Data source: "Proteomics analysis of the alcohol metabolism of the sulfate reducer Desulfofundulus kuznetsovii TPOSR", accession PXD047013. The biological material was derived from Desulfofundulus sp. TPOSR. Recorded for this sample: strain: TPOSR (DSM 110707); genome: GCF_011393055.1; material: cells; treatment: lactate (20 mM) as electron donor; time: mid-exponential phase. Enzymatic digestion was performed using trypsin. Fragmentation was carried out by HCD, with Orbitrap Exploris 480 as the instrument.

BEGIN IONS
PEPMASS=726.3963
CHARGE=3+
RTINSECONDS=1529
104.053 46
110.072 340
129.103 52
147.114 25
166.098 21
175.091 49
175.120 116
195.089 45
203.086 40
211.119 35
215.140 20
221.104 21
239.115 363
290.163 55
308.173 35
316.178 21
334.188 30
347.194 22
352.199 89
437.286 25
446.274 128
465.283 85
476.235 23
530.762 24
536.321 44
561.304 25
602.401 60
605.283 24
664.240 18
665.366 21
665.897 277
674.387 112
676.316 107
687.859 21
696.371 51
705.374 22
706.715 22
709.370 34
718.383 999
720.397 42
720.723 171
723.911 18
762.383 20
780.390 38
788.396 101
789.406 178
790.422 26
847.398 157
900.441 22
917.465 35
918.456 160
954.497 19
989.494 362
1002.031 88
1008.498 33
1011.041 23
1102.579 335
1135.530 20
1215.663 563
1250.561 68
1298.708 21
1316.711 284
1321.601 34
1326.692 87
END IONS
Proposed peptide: RIFGEEDGRISLSDVSIKR (prob. 0.90)
Modifications: none; Formula: C93H157N29O31; Monoisotopic mass: 2176.1600 Da; Share of listed intensity explained: 17%; Bonds covered: 6 of 18; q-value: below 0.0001; From protein: CRISPR-associated protein, Csh2 family (SAMN02745219_03416, A0A1M6MEL9); Residues: 31-49; Observed mass: 2176.167 Da; Stretches of unproven order: F3-D7, G8-R9, I10-D14, V15-K18
What each peak is: 175.120 = y1 +R; 602.401 = y5; 665.897 = y12^2; 954.497 = y17^2; 1011.041 = y18^2 +I; 847.398 = b7; 530.762 = b9^2 +GR; 788.396 = b14^2; 1002.031 = b18^2; 720.397 = prec-H2O^3; 720.723 = prec-NH3^3
Probably co-isolated: HTLLAEDLDTAVR (2+), giving 239.115 = b2; 352.199 = b3; 446.274 = y4; 465.283 = b4; 536.321 = b5; 561.304 = y5; 665.366 = b6; 674.387 = y6; 780.390 = b7; 918.456 = y8; 989.494 = y9; 1008.498 = b9; 1102.579 = y10; 1215.663 = y11; 1316.711 = y12